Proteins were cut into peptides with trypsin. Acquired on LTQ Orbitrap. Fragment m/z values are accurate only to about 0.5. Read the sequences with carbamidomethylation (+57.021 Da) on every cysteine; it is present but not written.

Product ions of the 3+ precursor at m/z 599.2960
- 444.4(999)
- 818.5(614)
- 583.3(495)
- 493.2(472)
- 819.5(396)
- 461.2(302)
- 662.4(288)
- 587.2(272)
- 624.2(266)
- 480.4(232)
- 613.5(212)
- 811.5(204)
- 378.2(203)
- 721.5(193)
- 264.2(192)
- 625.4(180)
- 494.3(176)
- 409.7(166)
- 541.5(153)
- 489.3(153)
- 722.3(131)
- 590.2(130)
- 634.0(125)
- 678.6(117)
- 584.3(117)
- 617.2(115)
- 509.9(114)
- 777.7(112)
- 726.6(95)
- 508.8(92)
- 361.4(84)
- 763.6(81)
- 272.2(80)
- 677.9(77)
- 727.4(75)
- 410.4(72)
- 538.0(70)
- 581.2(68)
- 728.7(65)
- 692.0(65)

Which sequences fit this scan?
GGGATEGAPLS[Phospho]PPPAAIPR (prob. 99%)

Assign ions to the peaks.
y9-H3PO4(2+) 444.4
y8 818.5
b8-H2O 583.3
y9(2+) 493.2
y8+i 819.5
b13(2+) 587.2
y6 624.2
y13-H3PO4(2+) 613.5
b10 or b18(2+) 811.5
y7 721.5
y5(2+) 264.2
y8(2+) 409.7
b12-H3PO4(2+) 489.3
y12(2+) 634.0
b8-H2O+i 584.3
y15(2+) 777.7
y7(2+) 361.4
y2 272.2
y14-H3PO4(2+) 677.9
y15-H3PO4(2+) 728.7